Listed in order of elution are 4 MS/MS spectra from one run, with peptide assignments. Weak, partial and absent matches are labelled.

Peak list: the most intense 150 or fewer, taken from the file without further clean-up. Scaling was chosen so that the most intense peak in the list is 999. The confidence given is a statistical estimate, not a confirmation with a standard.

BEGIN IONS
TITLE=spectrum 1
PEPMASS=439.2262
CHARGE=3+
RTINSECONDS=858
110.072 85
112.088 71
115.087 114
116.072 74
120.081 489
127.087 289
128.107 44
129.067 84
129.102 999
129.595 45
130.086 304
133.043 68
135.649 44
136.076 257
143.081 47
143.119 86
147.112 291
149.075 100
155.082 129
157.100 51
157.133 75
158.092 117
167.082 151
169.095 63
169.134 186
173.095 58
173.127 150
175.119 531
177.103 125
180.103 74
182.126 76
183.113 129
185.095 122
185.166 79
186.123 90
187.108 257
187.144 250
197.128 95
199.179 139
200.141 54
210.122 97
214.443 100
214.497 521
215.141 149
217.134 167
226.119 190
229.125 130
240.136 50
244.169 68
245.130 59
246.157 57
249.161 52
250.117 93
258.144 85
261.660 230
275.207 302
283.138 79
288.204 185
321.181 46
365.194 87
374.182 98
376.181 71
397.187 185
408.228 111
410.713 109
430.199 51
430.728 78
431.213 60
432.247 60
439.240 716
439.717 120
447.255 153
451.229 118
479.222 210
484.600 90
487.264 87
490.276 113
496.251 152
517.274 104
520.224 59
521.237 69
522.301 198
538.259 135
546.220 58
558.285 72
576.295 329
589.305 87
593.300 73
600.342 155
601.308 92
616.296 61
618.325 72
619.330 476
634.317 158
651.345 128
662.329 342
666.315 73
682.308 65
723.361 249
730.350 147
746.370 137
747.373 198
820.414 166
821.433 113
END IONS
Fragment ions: 147.112 [y1 +K] | 275.207 [y2 +K] | 447.255 [y4 +GD] | 576.295 [y5 +E] | 723.361 [y6 +F] | 820.414 [y7 +P] | 410.713 [y7++] | 517.274 [y9++ +NV] | 155.082 [b2 +GP] | 283.138 [b3 +Q] | 397.187 [b4 +N] | 496.251 [b5 +V] | 593.300 [b6 +P] | 129.102 [y1-H2O] | 130.086 [y1-NH3] | 129.595 [y2-NH3++] | 187.108 [y3-NH3++] | 558.285 [y5-H2O] | 479.222 [b5-NH3] | 127.087 [a2] | 546.220 [PFEGD internal] | 120.081 [imm F]
Match: GPQNVPFEGDKK
Probability correct: 99%
Theoretical neutral mass: 1314.6568 Da; Error: -0.0 ppm; Protein match: 6-phosphogluconate dehydrogenase, decarboxylating (PGD, A0A3S5ZPM3); Neutral mass: 1314.657 Da

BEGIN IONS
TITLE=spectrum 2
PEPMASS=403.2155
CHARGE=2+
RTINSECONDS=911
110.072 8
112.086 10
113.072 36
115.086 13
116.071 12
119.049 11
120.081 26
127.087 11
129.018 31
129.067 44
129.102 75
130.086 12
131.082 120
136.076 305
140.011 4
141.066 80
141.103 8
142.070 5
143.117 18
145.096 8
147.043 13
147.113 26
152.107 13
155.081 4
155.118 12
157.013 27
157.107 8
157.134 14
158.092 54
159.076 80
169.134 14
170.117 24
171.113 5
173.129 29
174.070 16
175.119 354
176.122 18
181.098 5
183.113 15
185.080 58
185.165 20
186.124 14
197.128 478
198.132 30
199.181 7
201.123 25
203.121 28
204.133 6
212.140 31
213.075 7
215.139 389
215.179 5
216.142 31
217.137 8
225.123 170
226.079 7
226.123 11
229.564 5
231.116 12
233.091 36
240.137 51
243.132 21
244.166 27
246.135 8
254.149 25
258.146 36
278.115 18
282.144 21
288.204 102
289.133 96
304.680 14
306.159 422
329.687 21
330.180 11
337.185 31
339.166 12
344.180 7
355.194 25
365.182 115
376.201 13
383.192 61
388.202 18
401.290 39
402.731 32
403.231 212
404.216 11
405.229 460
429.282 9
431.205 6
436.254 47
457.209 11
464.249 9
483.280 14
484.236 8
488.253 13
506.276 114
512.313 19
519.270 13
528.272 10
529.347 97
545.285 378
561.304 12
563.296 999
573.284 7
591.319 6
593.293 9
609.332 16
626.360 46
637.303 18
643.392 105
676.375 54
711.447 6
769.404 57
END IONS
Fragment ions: 175.119 [y1 +R] | 306.159 [y2 +M] | 405.229 [y3 +V] | 506.276 [y4 +T] | 563.296 [y5 +G] | 676.375 [y6 +L] | 243.132 [b2 +EL] | 157.107 [y1-H2O] | 158.092 [y1-NH3] | 289.133 [y2-NH3] | 388.202 [y3-NH3] | 545.285 [y5-H2O] | 329.687 [y6-H2O++] | 330.180 [y6-NH3++] | 225.123 [b2-H2O] | 282.144 [b3-H2O] | 383.192 [b4-H2O] | 215.139 [a2] | 131.082 [GT-CO internal] | 141.066 [GT-H2O internal] | 143.117 [LG-CO internal] | 159.076 [GT internal] | 171.113 [LG internal] | 173.129 [TV-CO internal] | 183.113 [TV-H2O internal] | 201.123 [TV internal] | 203.121 [VM-CO internal] | 231.116 [VM internal] | 258.146 [GTV internal] | 112.086 [imm R-NH3] | 142.070 [GT-H2O internal isotope] | 176.122 [y1 isotope] | 216.142 [a2 isotope]
Match: ELGTVMR
Probability correct: 99%
Theoretical neutral mass: 804.4164 Da; Error: +0.1 ppm; Neutral mass: 804.416 Da

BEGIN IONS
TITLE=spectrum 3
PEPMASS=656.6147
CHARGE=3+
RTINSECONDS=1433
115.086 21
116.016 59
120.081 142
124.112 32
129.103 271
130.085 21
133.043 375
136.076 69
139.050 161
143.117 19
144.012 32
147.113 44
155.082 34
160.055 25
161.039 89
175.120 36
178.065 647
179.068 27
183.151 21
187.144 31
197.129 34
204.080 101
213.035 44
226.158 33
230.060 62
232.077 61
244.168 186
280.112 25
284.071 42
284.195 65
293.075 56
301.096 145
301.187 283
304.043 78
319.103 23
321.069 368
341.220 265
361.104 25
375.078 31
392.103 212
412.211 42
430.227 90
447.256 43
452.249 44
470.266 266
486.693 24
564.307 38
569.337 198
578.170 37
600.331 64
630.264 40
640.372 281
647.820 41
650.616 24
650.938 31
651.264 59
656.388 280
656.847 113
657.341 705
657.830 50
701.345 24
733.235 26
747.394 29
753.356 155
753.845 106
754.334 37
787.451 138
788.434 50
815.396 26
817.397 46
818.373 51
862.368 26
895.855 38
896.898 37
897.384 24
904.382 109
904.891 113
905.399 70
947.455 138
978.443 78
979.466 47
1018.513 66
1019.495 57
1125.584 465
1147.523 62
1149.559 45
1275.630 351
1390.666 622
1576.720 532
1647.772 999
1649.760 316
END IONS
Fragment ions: 147.113 [y1 +K] | 1647.772 [y14] | 321.069 [b2 +C[Carbamidomethyl]C[Carbamidomethyl]] | 129.103 [y1-H2O] | 130.085 [y1-NH3] | 815.396 [y14-H2O++] | 133.043 [a1] | 293.075 [a2] | 650.616 [precursor-H2O+++] | 650.938 [precursor-NH3+++] | 120.081 [imm F] | 136.076 [imm Y]
Match: C[Carbamidomethyl]C[Carbamidomethyl]SDYGTFC[Carbamidomethyl]EAVKDKK
Probability correct: 60%
Neutral mass: 1966.822 Da

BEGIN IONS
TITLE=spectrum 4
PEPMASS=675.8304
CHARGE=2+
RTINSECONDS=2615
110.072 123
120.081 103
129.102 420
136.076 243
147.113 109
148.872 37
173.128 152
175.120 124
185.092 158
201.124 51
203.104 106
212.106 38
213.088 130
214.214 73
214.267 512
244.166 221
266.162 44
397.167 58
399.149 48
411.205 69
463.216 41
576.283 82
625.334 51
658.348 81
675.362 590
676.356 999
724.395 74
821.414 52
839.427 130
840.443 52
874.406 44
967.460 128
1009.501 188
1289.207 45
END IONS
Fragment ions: 175.120 [y1 +R] | 625.334 [y5] | 724.395 [y6 +V] | 839.427 [y7 +D] | 213.088 [b2 +DP] | 399.149 [b4 +EG] | 821.414 [y7-H2O] | 411.205 [y7-H2O++] | 185.092 [a2] | 136.076 [imm Y]
Match: DPEGLDVSYSLR
Probability correct: 99%
Theoretical neutral mass: 1349.6463 Da; Error: -0.0 ppm; Protein match: Cadherin-17 (CDH17, A6H7H6); Neutral mass: 1349.646 Da

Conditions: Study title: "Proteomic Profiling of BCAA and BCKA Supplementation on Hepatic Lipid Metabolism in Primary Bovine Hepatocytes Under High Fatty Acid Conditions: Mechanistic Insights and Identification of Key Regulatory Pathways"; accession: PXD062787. Sample from Bos taurus. Experimental condition: material: primary hepatocytes; treatment: BCAA supplementation (33% extra valine, leucine, isoleucine); medium: serum-free medium mimicking early postpartum plasma with 1 mM fatty acids; time: 72 h. The peptides result from digestion with trypsin. The spectra were recorded on Q Exactive.